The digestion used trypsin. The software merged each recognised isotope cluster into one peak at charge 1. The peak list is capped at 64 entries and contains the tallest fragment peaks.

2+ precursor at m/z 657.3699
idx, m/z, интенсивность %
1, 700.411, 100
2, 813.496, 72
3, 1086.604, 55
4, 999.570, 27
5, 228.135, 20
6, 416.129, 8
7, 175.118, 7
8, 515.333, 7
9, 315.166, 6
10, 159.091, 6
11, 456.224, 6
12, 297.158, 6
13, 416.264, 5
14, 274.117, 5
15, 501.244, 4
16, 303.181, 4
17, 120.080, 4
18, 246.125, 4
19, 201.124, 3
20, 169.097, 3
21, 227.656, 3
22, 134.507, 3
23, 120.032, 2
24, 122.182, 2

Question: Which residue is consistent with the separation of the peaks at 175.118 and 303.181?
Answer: A difference of 128.063 is observed; it matches glutamine (Q), residue mass 128.059.

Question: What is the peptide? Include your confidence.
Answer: {"LNSWLGQVLQR": "secure"}

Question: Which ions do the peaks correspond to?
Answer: imm. W = 159.091; y1 = 175.118; b2 = 228.135; int(SW-CO) = 246.125; int(SW) = 274.117; b3-H2O = 297.158; y2 = 303.181; b3 = 315.166; y3 = 416.264; b4 = 501.244; y4 = 515.333; y6 = 700.411; y7 = 813.496; y8 = 999.570; y9 = 1086.604

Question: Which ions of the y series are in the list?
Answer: y1, y2, y3, y4, y6, y7, y8 and y9.

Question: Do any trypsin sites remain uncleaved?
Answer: Count: 0.

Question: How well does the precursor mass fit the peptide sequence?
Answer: Compared with the calculated m/z (657.3699), the error amounts to +0.1 ppm.

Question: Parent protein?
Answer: Pyridoxal-dependent decarboxylase domain-containing protein 1 (SFRICE_000915, A0A2H1VBZ8, Spodoptera frugiperda), residues 452 to 462; it is shared, with other genes numbering 2.